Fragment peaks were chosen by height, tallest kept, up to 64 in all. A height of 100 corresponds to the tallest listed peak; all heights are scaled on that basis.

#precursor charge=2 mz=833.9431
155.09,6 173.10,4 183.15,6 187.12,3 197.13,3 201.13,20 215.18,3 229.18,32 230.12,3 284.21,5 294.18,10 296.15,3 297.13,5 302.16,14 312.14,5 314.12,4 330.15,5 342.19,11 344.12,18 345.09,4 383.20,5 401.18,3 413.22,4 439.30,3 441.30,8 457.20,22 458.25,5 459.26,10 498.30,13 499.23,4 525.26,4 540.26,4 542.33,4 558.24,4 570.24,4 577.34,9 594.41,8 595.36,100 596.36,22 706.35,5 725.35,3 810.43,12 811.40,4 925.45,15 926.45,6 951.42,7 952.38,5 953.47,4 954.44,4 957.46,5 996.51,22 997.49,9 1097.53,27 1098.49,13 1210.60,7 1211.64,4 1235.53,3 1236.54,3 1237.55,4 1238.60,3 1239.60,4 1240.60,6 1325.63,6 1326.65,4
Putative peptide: LDLDLTADSQPPVFK(+8), 99%
Monoisotopic mass: 1665.8705 Da; Intensity explained: 71%; Cleavages seen: 12 of 14; Protein: Transcription intermediary factor 1-beta (TRIM28, Q13263); Residues: 493-507; Organism: Homo sapiens; Residues whose order the peaks leave open: L1-D2, S9-Q10
Identified fragments:
y1 155.09
a2 201.13
b2 229.18
y2-H2O 284.21
y2 302.16
a3 314.12
b3 342.19
y3-H2O 383.20
y3 401.18
b4-H2O 439.30
b4 457.20
b4 M+1 458.25
y4 498.30
y4 M+1 499.23
a5 542.33
b5 570.24
y5-H2O 577.34
y5 595.36
y5 M+1 596.36
y6-NH3 706.35
y7 810.43
y7 M+1 811.40
y8 925.45
y9 996.51
y9 M+1 997.49
y10 1097.53
y10 M+1 1098.49
y11 1210.60
y11 M+1 1211.64
y12 1325.63
y12 M+1 1326.65

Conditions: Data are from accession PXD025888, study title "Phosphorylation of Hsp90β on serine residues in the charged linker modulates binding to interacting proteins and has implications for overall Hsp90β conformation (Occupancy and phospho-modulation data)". Species sampled: Homo sapiens. Data were collected on Orbitrap Fusion. Low-resolution MS/MS; allow 0.5 m/z on fragment masses.